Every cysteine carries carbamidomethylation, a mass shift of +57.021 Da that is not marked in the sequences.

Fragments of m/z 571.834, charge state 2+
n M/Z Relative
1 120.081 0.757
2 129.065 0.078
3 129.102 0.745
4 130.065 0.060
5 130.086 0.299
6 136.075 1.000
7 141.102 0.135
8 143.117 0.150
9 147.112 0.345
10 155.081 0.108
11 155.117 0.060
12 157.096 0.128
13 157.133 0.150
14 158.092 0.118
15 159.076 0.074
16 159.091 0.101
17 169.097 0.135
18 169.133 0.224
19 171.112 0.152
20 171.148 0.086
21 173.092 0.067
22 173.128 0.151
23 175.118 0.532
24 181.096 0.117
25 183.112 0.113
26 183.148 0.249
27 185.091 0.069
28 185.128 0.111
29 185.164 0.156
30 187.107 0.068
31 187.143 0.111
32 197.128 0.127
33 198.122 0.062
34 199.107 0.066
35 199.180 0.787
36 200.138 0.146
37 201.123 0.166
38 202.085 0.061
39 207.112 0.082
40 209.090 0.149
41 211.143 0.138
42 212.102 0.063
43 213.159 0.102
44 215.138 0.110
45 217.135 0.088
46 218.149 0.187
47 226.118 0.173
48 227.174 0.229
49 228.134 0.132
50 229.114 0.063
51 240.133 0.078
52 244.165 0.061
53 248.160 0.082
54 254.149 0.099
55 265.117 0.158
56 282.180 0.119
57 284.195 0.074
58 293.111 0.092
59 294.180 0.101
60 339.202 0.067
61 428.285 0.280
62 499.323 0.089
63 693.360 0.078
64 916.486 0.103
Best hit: LLGTMQAPIAK (99%)
Mods: none | Molecular formula: C51H91N13O14S | Theoretical neutral mass: 1141.6529 Da | Bonds covered: 6 of 10 | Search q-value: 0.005 | Source protein: Large ribosomal subunit protein uL10 (rplJ, A0A285BWY8) | Position in protein: 138-148 | Measured neutral mass: 1141.653 Da
Assigned peaks:
| m/z | ion |
|---|---|
| 199.180 | a2 |
| 129.102 | y1-H2O |
| 147.112 | y1 |
| 130.086 | y1-NH3 |
| 428.285 | y4 |
| 227.174 | b2 |
| 218.149 | y2 |
| 201.123 | y2-NH3 |
| 200.138 | y2-H2O |
| 282.180 | internal API |
| 916.486 | y9 |
| 499.323 | y5 |
| 284.195 | b3 |

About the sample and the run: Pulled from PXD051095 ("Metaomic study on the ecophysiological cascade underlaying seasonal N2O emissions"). Long-term metaproteomics, resolved with metagenomes, was combined with ex situ kinetic tests to study the ecophysiology of a nitrous oxide (N2O)-emitting wastewater treatment plant community across seasons. The aim was to find the environmental and operational triggers of nitrification imbalance that lead to N2O emissions. Runs are activated sludge biomass samples collected over time. Recorded for this sample: organism: wastewater treatment plant microbial community; extract: total protein, tryptic peptides. Digest: trypsin. Data were collected with HCD fragmentation on Q Exactive Plus.